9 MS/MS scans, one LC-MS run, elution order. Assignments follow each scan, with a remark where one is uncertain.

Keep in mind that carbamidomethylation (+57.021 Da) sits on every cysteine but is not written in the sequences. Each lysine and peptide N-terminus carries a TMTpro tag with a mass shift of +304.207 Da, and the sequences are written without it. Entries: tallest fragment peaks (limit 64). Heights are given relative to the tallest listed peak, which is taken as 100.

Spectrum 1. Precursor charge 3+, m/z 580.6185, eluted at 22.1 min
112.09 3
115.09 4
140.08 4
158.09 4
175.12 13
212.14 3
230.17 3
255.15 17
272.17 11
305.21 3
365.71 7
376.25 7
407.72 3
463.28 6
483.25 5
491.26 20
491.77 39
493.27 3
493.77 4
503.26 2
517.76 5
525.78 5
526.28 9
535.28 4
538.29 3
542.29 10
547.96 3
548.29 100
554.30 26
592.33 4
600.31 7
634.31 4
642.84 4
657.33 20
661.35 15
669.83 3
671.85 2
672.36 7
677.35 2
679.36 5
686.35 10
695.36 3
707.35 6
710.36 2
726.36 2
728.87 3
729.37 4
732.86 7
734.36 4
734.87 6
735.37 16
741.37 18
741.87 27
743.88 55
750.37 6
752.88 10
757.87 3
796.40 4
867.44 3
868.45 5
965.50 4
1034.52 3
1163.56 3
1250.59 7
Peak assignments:
ion	m/z
y1	175.12
y2	272.17
y5	503.26
y6	600.31
y7	657.33
y10²⁺	491.26
b1	376.25
b2	463.28
b3	592.33
y1-NH3	158.09
y2-NH3	255.15
y8-NH3	796.40
y9-NH3	867.44
y11-H3PO4²⁺	525.78
b4-H3PO4	661.35
b7-H3PO4²⁺	493.27
prec-H3PO4³⁺	547.96
R-NH3 immonium	112.09
whole tag	305.21
Match: ASES(+79.97)PARGPSGSPR - 99%

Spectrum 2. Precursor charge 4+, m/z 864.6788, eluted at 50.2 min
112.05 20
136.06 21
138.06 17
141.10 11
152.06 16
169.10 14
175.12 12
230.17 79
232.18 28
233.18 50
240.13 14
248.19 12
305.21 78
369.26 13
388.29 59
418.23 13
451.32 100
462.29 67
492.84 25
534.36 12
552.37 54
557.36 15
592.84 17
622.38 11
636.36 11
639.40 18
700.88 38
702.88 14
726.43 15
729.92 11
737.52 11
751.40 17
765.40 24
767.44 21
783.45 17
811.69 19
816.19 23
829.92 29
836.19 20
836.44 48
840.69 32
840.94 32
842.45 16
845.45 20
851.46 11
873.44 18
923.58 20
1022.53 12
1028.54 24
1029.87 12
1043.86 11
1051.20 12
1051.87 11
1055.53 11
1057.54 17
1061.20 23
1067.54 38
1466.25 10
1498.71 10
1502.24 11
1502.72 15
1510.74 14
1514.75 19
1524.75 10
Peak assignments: no assignments
Match: not identified

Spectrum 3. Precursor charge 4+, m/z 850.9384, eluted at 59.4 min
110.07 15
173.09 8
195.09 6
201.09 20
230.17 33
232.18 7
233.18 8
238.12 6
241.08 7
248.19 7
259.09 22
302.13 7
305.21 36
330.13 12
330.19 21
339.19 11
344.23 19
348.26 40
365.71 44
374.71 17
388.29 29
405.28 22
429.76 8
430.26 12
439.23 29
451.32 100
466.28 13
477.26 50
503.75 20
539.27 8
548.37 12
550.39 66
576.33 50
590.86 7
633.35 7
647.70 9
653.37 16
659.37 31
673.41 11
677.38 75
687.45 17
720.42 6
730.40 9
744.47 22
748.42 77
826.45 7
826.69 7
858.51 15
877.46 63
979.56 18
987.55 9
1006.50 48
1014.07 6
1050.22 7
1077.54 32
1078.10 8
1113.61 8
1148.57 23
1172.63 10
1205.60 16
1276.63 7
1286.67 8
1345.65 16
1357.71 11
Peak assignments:
ion	m/z
y1	451.32
y2	550.39
y3	687.45
y3²⁺	344.23
y4	744.47
y5	858.51
y5²⁺	429.76
y6	987.55
y8	1172.63
y9	1286.67
y10	1357.71
y13²⁺	979.56
y13³⁺	653.37
b2	477.26
b3	576.33
b4	677.38
b5	748.42
b6	877.46
b7	1006.50
b8	1077.54
b9	1148.57
b10	1205.60
b11	1276.63
y14-H3PO4²⁺	1014.07
y16-H3PO4²⁺	1078.10
y17-H3PO4²⁺	1113.61
b4-H2O	659.37
b5-H2O	730.40
b12-H3PO4	1345.65
a5	720.42
prec-H3PO4⁴⁺	826.45
int. TA	173.09
int. GH	195.09
int. AE	201.09
int. EE-H2O	241.08
int. EE	259.09
int. TAE	302.13
int. AEE	330.13
H immonium	110.07
whole tag	305.21
prec-H3PO4⁴⁺ iso1	826.69
Match: GDVTAEEAAGAS(+79.97)PAKANGQENGHVK - 99%

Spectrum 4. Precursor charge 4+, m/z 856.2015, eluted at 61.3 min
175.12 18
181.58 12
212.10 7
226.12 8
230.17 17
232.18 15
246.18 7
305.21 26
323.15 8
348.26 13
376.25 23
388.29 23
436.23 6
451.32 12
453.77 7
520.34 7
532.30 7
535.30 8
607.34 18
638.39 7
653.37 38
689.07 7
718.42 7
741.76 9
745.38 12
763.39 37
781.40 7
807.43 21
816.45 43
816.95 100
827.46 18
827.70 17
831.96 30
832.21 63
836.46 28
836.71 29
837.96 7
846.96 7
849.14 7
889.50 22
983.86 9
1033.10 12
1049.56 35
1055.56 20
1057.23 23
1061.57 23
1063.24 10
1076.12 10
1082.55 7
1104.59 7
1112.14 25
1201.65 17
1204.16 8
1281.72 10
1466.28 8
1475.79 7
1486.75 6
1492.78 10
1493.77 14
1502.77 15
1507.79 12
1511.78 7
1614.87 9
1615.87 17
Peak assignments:
ion	m/z
y1	175.12
y6	653.37
y8²⁺	453.77
y16²⁺	816.45
y18²⁺	1076.12
b1	376.25
b4	607.34
y8-NH3	889.50
y10-NH3	1104.59
y16-NH3	1614.87
b3-H2O	532.30
b6-H3PO4	763.39
b12-H3PO4²⁺	846.96
a1	348.26
int. PGA	226.12
whole tag	305.21
y16-NH3 iso1	1615.87
Match: ASSGSS(+79.97)PNQASKPGATLASQPRPPVQGR - 55%; else ASSGS(+79.97)SPNQASKPGATLASQPRPPVQGR - 25%; else ASSGSSPNQAS(+79.97)KPGATLASQPRPPVQGR - 5%

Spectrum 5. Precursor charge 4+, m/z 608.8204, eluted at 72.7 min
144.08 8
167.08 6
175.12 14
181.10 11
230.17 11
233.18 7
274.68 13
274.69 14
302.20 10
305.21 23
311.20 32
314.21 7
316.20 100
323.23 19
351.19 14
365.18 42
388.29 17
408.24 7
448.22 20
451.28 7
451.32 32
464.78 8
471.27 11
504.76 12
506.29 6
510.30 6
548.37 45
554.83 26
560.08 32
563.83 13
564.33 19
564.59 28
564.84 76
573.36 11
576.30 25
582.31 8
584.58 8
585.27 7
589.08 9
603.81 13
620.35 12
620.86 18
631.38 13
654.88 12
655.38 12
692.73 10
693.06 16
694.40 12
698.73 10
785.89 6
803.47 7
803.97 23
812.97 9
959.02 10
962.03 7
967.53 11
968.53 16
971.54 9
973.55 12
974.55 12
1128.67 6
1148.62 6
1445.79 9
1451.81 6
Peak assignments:
ion	m/z
y1	451.32
y2	548.37
y2²⁺	274.69
y7	1128.67
y7²⁺	564.84
b2²⁺	274.68
b3²⁺	365.18
y9-H3PO4²⁺	654.88
y12-H3PO4²⁺	803.47
b3-H3PO4	631.38
b3-H3PO4²⁺	316.20
b5-H3PO4²⁺	408.24
b5-H2O²⁺	448.22
b6-H3PO4²⁺	464.78
b6-H2O²⁺	504.76
b8-H3PO4²⁺	603.81
whole tag	305.21
y9-H3PO4²⁺ iso1	655.38
Match: SRT(+79.97)PSLPT(+79.97)PPTREPK - 90%; else SRT(+79.97)PS(+79.97)LPTPPTREPK - 5%

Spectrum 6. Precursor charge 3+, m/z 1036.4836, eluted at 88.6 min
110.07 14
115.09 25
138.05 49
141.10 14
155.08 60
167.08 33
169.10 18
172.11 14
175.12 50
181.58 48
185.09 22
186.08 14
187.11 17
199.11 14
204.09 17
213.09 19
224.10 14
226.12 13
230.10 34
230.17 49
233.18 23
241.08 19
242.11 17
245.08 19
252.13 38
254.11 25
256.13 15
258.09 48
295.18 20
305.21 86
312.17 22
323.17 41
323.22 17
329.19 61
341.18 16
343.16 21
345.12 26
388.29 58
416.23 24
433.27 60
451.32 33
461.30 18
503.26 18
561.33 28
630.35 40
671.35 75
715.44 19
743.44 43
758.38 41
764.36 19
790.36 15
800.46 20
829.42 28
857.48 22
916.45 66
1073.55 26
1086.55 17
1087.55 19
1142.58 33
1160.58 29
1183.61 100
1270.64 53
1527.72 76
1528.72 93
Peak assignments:
ion	m/z
y1	175.12
y3	329.19
y4	416.23
y5	503.26
y5²⁺	252.13
y7	671.35
y8	758.38
y9	829.42
y10	916.45
y12	1086.55
y13	1183.61
y14	1270.64
y16	1527.72
y16²⁺	764.36
b1	433.27
b2	561.33
y3-NH3	312.17
b3-H3PO4	630.35
b4-H3PO4	743.44
b5-H3PO4	800.46
b6-H3PO4	857.48
b8-H3PO4	1073.55
b9-H3PO4	1160.58
int. PA-CO	141.10
int. PG	155.08
int. SP-H2O	167.08
int. PA	169.10
int. SP	185.09
int. SPG-H2O	224.10
int. GPA	226.12
int. PC-CO	230.10
int. SPG	242.11
int. ASP	256.13
int. PC	258.09
int. PGPA	323.17
int. SASP	343.16
int. PCS	345.12
whole tag	305.21
y12 iso1	1087.55
y16 iso1	1528.72
Match: QQS(+79.97)LGGSESPGPAPCSPGLSASPASSPGR - 98%

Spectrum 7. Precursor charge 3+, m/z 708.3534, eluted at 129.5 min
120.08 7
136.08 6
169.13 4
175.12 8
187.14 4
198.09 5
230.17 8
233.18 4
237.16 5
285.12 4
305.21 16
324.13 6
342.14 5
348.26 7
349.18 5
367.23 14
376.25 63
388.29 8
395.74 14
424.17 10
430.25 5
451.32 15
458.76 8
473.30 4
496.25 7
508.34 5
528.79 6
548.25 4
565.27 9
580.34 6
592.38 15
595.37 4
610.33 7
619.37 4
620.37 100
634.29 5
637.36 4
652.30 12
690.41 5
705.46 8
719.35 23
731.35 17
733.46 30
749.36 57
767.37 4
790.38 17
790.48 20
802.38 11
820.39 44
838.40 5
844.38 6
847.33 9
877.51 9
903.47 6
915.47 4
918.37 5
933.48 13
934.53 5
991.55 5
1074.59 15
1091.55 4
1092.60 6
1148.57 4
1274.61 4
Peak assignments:
ion	m/z
y1	175.12
y3	349.18
y4	496.25
y7	847.33
y7²⁺	424.17
y8	918.37
b1	376.25
b2	473.30
b3	620.37
b4	733.46
b5	790.48
b6	877.51
b7	934.53
b8	991.55
b9	1092.60
y5-H3PO4	565.27
y6-H3PO4	652.30
y7-H3PO4	749.36
y8-H3PO4	820.39
y9-H3PO4	933.48
y11-H3PO4	1091.55
y12-H3PO4	1148.57
b9-H2O	1074.59
a1	348.26
a3	592.38
a4	705.46
F immonium	120.08
whole tag	305.21
Match: APFLGSGGTIAPSS(+79.97)FSSR - 90%; else APFLGSGGTIAPS(+79.97)SFSSR - 10%

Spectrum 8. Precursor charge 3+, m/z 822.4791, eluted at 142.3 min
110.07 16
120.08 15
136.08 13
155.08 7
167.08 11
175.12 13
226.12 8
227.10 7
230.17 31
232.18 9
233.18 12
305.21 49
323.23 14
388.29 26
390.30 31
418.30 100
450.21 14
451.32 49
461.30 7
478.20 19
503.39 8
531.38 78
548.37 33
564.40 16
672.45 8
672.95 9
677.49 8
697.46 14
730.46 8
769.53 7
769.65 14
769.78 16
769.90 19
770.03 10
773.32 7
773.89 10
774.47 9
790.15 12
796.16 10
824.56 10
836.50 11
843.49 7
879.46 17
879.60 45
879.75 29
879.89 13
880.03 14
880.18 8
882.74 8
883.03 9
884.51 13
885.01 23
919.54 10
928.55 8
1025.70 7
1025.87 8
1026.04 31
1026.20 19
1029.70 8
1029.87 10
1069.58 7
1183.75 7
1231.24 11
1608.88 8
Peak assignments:
ion	m/z
y1	451.32
y2	564.40
y3	677.49
y4	824.56
y6²⁺	672.45
b1	418.30
b2	531.38
b4-H3PO4	697.46
a1	390.30
a2	503.39
F immonium	120.08
whole tag	305.21
y6²⁺ iso1	672.95
Match: IIPS(+79.97)PDDSKFLLK - 99%

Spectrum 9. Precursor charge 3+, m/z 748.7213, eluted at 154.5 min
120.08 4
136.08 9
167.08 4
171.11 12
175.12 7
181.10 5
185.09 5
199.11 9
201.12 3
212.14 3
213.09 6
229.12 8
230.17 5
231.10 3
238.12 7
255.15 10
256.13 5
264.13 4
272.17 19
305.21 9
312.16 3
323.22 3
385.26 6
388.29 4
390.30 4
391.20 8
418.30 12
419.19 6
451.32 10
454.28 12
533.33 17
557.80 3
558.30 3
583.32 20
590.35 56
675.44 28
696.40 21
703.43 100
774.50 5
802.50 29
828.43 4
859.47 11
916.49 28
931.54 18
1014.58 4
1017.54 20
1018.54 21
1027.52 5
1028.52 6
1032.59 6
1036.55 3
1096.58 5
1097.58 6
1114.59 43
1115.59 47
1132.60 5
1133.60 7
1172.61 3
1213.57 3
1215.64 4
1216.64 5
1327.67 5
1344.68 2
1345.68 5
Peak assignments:
ion	m/z
y1	175.12
y2	272.17
y3	385.26
b1	418.30
b2	533.33
b3	590.35
b4	703.43
b5	802.50
b6	931.54
b7	1032.59
y2-NH3	255.15
y4-H3PO4	454.28
y5-H3PO4	583.32
y6-H3PO4	696.40
y7-H3PO4	859.47
y8-H3PO4	916.49
y9-H3PO4	1017.54
y10-H3PO4	1114.59
y10-H3PO4²⁺	557.80
y11-H3PO4	1215.64
y12-H3PO4	1344.68
b7-H2O	1014.58
a1	390.30
a4	675.44
a5	774.50
int. GL	171.11
int. TP-H2O	181.10
int. TP	199.11
int. VE-CO	201.12
int. ET-H2O	213.09
int. VE	229.12
int. ET	231.10
int. PTG-H2O	238.12
int. PTG	256.13
int. PTGY	419.19
Y immonium	136.08
whole tag	305.21
y10-H3PO4²⁺ iso1	558.30
y9-H3PO4 iso1	1018.54
y10-H3PO4 iso1	1115.59
y11-H3PO4 iso1	1216.64
Match: LDGLVETPTGYIES(+79.97)LPR - 99%

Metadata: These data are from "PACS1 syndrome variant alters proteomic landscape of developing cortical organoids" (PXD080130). Biological source: Homo sapiens. Sample details: material: cortical organoids. The sample was digested using trypsin. Instrument: Orbitrap Fusion Lumos, HCD.